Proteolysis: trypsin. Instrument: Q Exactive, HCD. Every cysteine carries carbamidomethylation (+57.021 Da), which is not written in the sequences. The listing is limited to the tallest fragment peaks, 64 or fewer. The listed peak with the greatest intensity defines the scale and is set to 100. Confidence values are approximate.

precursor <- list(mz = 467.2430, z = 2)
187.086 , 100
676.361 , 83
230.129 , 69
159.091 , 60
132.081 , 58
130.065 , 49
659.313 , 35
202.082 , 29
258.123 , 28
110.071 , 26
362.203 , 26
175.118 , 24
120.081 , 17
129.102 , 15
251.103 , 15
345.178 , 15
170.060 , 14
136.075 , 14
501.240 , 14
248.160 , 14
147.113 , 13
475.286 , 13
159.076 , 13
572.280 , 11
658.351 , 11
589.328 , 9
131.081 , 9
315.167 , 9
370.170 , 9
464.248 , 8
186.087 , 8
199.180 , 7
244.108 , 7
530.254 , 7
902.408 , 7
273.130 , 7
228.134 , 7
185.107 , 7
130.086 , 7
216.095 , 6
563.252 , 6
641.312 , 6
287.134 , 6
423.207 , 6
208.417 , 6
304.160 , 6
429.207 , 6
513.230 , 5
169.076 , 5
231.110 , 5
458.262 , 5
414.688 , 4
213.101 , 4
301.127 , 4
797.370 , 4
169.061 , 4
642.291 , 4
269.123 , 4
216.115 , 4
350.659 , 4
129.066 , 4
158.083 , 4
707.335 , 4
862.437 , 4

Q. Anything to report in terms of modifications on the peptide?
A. No, none to report.

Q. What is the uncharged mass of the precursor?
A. Applying (m/z − 1.00728) × 2 yields 932.471 Da.

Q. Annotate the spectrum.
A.
147.113  y1+ +K
248.160  y2+ +T
362.203  y3+ +N
475.286  y4+ +L
589.328  y5+ +N
676.361  y6+ +S
862.437  y7+ +W
258.123  b2+ +AW
572.280  b5+ +SNL
129.102  y1-H2O+
130.086  y1-NH3+
345.178  y3-NH3+
458.262  y4-NH3+
658.351  y6-H2O+
423.207  y7-NH3++
230.129  a2+
315.167  internal SNL
429.207  internal SNLN
159.091  imm(W)

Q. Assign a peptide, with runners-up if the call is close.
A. {"AWSNLNTK": "99%"}

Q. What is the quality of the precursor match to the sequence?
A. Theoretical m/z 467.2431; mass error -0.1 ppm.